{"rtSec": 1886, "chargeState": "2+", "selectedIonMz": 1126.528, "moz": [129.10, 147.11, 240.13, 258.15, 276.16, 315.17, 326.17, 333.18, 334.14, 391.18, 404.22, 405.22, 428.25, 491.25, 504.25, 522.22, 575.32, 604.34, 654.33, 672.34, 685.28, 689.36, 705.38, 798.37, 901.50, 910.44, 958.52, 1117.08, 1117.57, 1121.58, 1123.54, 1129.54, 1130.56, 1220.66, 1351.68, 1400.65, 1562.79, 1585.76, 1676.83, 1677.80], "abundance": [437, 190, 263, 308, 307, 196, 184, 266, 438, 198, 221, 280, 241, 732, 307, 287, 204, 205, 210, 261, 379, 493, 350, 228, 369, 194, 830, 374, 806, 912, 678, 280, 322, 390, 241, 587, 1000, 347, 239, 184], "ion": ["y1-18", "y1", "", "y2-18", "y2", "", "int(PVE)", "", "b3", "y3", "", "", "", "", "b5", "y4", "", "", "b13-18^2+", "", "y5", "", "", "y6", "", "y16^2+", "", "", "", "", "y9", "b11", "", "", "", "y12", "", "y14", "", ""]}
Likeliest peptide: FADVAYGKGGYPVELYMDEK
Probability: 90%
Molecular formula: C104H150N22O32S | Monoisotopic mass: 2251.0507 Da | Intensity explained: 37% | Source protein: Protein-export membrane protein SecD (secD, Q6LX30) | Residues: 147-166 | Species: Methanococcus maripaludis | Measured neutral mass: 2251.041 Da | Order not shown by the fragments: F1-D3, G7-K8, G9-Y11, P12-E14
Likely also present: EKGIFNPNMVYGPVTISAGEK, charge 2, m/z 1126.08; its peaks: b3 315.17, y3 333.18, y4 404.22, b4 428.25, y5 491.25, b5 575.32, b6 689.36, y7 705.38, y10 958.52, y11 1121.58, y12 1220.66, y15 1562.79, y16 1676.83

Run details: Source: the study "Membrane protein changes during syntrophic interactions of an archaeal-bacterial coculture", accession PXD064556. Organisms in this study: Nitratidesulfovibrio vulgaris str. Hildenborough and Methanococcus maripaludis S2. Conditions of this sample: treatment: monoculture; material: whole cells; medium: CCMA medium, anaerobic, 37 °C; time: stationary phase. The enzyme used for digestion was trypsin. Acquisition details: instrument Orbitrap Exploris 480, fragmentation HCD.